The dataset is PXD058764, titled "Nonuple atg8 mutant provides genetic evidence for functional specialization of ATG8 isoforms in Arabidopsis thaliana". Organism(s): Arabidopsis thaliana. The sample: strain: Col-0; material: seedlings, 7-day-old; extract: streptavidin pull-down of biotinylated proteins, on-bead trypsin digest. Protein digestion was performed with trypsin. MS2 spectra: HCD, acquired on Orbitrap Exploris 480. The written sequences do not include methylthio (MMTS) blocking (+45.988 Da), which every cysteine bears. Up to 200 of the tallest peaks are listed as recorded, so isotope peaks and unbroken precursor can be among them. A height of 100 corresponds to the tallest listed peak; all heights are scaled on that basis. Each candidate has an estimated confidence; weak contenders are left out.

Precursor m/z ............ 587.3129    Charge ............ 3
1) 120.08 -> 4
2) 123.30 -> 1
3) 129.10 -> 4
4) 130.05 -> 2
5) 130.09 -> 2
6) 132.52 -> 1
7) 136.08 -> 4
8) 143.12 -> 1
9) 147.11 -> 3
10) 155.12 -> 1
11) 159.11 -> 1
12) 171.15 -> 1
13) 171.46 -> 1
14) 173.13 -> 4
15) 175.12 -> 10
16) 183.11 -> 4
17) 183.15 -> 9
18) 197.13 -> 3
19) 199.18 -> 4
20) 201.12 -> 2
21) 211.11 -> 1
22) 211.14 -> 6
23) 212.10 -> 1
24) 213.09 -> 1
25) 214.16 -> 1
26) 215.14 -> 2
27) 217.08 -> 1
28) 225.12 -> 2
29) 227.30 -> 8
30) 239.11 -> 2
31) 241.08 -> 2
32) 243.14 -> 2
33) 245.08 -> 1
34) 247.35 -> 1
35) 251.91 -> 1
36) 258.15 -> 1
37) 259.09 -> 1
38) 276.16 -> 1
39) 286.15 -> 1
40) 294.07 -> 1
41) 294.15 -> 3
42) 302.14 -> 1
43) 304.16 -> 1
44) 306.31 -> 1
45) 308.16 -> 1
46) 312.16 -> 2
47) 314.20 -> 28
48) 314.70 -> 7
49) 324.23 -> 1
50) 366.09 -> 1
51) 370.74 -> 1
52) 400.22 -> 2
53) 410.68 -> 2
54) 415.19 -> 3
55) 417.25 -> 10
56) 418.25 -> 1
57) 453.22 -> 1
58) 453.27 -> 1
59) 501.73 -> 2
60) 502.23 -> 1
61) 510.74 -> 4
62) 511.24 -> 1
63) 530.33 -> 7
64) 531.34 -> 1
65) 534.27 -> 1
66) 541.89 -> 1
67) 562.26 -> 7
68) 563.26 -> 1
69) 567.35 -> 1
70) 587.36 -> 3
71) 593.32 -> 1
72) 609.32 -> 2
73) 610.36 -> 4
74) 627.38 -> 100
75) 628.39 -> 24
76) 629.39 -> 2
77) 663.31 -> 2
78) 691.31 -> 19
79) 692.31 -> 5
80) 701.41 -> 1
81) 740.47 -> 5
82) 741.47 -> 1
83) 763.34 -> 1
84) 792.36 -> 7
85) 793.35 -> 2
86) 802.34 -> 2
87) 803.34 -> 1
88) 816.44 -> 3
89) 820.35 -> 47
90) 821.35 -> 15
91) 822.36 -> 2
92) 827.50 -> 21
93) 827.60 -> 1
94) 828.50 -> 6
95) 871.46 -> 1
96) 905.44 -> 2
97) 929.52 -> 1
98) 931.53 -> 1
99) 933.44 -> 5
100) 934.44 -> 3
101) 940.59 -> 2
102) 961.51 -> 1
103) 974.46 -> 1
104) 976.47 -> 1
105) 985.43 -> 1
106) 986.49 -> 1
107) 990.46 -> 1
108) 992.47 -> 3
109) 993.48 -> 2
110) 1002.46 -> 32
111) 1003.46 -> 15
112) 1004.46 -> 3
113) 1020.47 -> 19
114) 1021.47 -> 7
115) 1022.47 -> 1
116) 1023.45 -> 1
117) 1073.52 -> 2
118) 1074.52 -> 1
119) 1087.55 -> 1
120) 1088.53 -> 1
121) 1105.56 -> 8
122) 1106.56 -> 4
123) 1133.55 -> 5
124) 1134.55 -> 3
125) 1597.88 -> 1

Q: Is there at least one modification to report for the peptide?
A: The answer is no.

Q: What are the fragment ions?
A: 175.12 y1; 304.16 y2; 417.25 y3; 530.33 y4; 627.38 y5; 314.20 y5++; 740.47 y6; 370.74 y6++; 827.50 y7; 940.59 y8; 286.15 b2; 415.19 b3; 562.26 b4; 691.31 b5; 820.35 b6; 410.68 b6++; 933.44 b7; 1020.47 b8; 510.74 b8++; 1133.55 b9; 400.22 y3-NH3; 610.36 y5-NH3; 802.34 b6-H2O; 1002.46 b8-H2O; 501.73 b8-H2O++; 534.27 a4; 663.31 a5; 792.36 a6; 905.44 a7; 992.47 a8; 1105.56 a9; 173.13 internal IS-CO; 183.11 internal IS-H2O; 183.15 internal IP-CO; 201.12 internal IS; 211.14 internal IP; 215.14 internal EI-CO; 225.12 internal EI-H2O; 241.08 internal EE-H2O; 243.14 internal EI; 259.09 internal EE; 324.23 internal IPI; 453.27 internal PILE; 120.08 F immonium; 314.70 y5++ 13C; 418.25 y3 13C; 502.23 b8-H2O++ 13C; 511.24 b8++ 13C; 531.34 y4 13C; 563.26 b4 13C; 628.39 y5 13C; 629.39 y5 13C2; 692.31 b5 13C; 741.47 y6 13C; 793.35 a6 13C; 821.35 b6 13C; 822.36 b6 13C2; 828.50 y7 13C; 934.44 b7 13C; 993.48 a8 13C; 1003.46 b8-H2O 13C; 1004.46 b8-H2O 13C2; 1021.47 b8 13C; 1022.47 b8 13C2; 1106.56 a9 13C; 1134.55 b9 13C

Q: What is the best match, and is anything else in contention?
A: REEFEEISIPILER
Probability: 0.99

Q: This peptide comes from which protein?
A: Heat shock 70 kDa protein 14 (HSP70-14, Q9S7C0), residues 300 to 313 (other genes whose proteins hold it: 7).